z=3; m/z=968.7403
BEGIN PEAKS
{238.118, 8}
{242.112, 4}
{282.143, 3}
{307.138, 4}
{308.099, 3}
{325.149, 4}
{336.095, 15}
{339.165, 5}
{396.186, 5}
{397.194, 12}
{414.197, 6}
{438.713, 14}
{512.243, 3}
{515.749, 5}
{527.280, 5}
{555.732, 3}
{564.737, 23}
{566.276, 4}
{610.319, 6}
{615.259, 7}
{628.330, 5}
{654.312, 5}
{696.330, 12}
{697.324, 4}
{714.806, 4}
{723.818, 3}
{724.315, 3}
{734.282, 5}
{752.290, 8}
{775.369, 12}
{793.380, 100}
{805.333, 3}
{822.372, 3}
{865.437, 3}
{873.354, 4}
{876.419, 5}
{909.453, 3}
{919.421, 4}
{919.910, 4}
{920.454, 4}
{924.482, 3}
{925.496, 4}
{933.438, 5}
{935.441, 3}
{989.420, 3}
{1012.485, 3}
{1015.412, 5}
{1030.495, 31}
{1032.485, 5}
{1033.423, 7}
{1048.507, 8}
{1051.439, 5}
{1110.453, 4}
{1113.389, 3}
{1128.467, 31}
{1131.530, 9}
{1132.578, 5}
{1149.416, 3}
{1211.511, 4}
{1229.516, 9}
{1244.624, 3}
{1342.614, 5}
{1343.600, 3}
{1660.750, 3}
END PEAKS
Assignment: AGKSGTST[Phospho]PTT[Phospho]PGSTAITPGT[Phospho]PPSYSSR
Conf.: very low
Other contenders: AGKS[Phospho]GTSTPTT[Phospho]PGSTAITPGT[Phospho]PPSYSSR [very low]; AGKSGTS[Phospho]T[Phospho]PTTPGSTAITPGT[Phospho]PPSYSSR [very low]; AGKS[Phospho]GTST[Phospho]PTTPGSTAITPGT[Phospho]PPSYSSR [very low]
The site of the modification is ambiguous.
Observed mass: 2903.199 Da
Explained peaks (first sequence):
- internal PGS, 242.112
- internal PPS, 282.143
- internal T[Phospho]PG, 336.095
- y7++, 397.194
- internal PGSTA, 414.197
- y8-H3PO4++, 438.713
- y4, 512.243
- y10-H3PO4++, 515.749
- internal PGSTAI, 527.280
- y10-H2O++, 555.732
- y10++, 564.737
- y11-H3PO4++, 566.276
- y11++, 615.259
- y6, 696.330
- b8-H2O, 752.290
- y7-H2O, 775.369
- y7, 793.380
- y8-H3PO4, 876.419
- y18-H3PO4++, 919.910
- y9-H3PO4, 933.438
- y10-H3PO4, 1030.495
- b11-H3PO4, 1051.439
- y10-H2O, 1110.453
- y10, 1128.467
- y11-H3PO4, 1131.530
- b11, 1149.416
- y11-H2O, 1211.511
- y11, 1229.516
- y12-H3PO4, 1244.624

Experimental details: The study's record names Macaca mulatta and Rattus norvegicus. Sample conditions: material: dorsolateral prefrontal cortex; time: 25.3 years of age; age group: aged; extract: heat-stable fraction, TiO2 phosphopeptide enrichment. Proteins were subjected to digestion with trypsin. Data were collected on Q Exactive.